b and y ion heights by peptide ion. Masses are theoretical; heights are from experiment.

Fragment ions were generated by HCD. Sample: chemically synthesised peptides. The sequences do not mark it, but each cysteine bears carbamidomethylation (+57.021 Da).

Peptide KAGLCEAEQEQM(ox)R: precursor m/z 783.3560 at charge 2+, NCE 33
175.119 (861) y1
200.139 (792) b2
257.161 (413) b3
322.154 (207) y2
370.245 (930) b4
450.213 (654) y3
530.276 (413) b5
579.255 (379) y4
598.737 (207) y9(2+)
659.318 (551) b6
707.314 (758) y5
719.308 (138) y12(2+)
730.355 (482) b7
836.357 (689) y6
859.398 (448) b8
907.394 (999) y7
987.456 (207) b9
1036.436 (620) y8
1116.499 (310) b10
1196.467 (896) y9
1244.558 (138) b11
1309.551 (103) y10
1366.573 (482) y11
1437.610 (310) y12

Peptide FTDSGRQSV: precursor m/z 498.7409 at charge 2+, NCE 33
118.086 (20) y1
205.118 (30) y2
249.123 (150) b2
333.177 (10) y3
364.150 (20) b3
489.278 (20) y4
546.299 (130) y5
633.331 (549) y6
664.305 (20) b6
748.358 (999) y7
792.363 (10) b7
849.406 (420) y8
879.396 (10) b8

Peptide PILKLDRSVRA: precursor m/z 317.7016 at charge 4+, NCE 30
211.144 (360) b2
246.156 (30) y2
294.682 (410) y5(2+)
324.228 (70) b3
345.224 (30) y3
352.196 (519) y6(2+)
353.221 (50) y9(3+)
390.915 (30) y10(3+)
408.738 (889) y7(2+)
432.257 (110) y4
472.785 (999) y8(2+)
529.327 (949) y9(2+)

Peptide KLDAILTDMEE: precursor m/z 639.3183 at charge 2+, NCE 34
148.060 (999) y1
242.186 (46) b2
277.103 (241) y2
327.713 (46) b6(2+)
357.213 (138) b3
408.144 (103) y3
428.250 (138) b4
523.170 (23) y4
541.334 (689) b5
624.218 (34) y5
654.419 (356) b6
737.302 (34) y6
755.466 (138) b7
870.493 (930) b8
1001.534 (276) b9
1130.576 (115) b10

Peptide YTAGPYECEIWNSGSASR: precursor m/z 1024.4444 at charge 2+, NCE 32
175.119 (40) y1
262.151 (100) y2
265.118 (70) b2
333.188 (90) y3
420.220 (40) y4
477.242 (170) y5
564.274 (310) y6
678.317 (410) y7
828.360 (310) y14(2+)
856.870 (140) y15(2+)
864.396 (999) y8
892.389 (30) y16(2+)
977.480 (380) y9
1106.522 (300) y10
1266.553 (629) y11
1395.596 (320) y12
1558.659 (90) y13
1655.712 (120) y14
1712.733 (40) y15
1783.770 (30) y16

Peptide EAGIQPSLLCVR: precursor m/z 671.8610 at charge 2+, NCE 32
175.119 (30) y1
201.087 (30) b2
258.108 (190) b3
274.187 (20) y2
371.193 (60) b4
422.739 (40) y7(2+)
434.218 (60) y3
499.251 (20) b5
547.302 (70) y4
660.386 (30) y5
747.418 (60) y6
844.471 (999) y7
972.530 (270) y8
1142.635 (30) y10

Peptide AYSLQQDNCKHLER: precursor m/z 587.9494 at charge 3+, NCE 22
235.108 (161) b2
322.140 (64) b3
536.254 (32) y8(2+)
600.283 (129) y9(2+)
664.312 (193) y10(2+)
720.854 (161) y11(2+)
764.370 (999) y12(2+)

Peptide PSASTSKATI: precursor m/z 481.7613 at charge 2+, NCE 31
132.102 (200) y1
185.092 (839) b2
233.150 (500) y2
256.129 (270) b3
304.187 (30) y3
330.172 (20) b7(2+)
343.161 (150) b4
365.690 (130) b8(2+)
416.214 (150) b9(2+)
432.282 (220) y4
444.209 (60) b5
519.314 (270) y5
531.241 (70) b6
620.361 (240) y6
659.336 (180) b7
707.393 (420) y7
730.373 (210) b8
778.430 (559) y8
831.421 (120) b9
865.463 (999) y9